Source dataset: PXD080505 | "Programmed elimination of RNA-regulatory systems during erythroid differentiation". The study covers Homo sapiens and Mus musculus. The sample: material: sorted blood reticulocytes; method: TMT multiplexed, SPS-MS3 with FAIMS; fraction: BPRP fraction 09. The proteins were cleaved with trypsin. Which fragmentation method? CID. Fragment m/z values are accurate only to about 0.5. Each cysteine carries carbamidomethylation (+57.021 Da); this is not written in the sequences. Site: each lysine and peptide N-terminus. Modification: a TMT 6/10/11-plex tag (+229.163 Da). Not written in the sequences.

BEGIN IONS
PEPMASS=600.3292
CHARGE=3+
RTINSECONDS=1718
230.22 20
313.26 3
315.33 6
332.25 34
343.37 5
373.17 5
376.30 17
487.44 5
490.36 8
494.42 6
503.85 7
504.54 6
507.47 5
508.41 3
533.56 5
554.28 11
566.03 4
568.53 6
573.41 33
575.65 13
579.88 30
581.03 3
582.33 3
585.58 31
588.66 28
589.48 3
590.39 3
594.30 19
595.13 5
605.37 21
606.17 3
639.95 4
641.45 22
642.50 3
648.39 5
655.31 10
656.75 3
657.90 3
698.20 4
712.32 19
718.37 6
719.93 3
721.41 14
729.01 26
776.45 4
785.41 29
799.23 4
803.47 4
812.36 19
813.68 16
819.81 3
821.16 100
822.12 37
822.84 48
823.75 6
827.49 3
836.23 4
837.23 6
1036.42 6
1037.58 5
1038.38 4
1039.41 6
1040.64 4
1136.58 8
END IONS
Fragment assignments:
* 376.30 = y(1)
* 641.45 = y(3)
* 503.85 = y(6) 2+
* 554.28 = y(7) 2+
* 655.31 = y(9) 2+
* 729.01 = y(10) 2+
* 343.37 = b(1)
* 490.36 = b(2)
* 605.37 = b(3)
* 579.88 = b(8) 2+
* 648.39 = b(9) 2+
* 712.32 = b(10) 2+
* 315.33 = a(1)
* 594.30 = precursor-H2O 3+
* 642.50 = y(3) isotope
Ranked matches:
1. LFDSTTLEHQK with a sodium ion in place of a proton (+21.982 Da); the site is not settled, probability 0.90
Observed mass: 1797.966 Da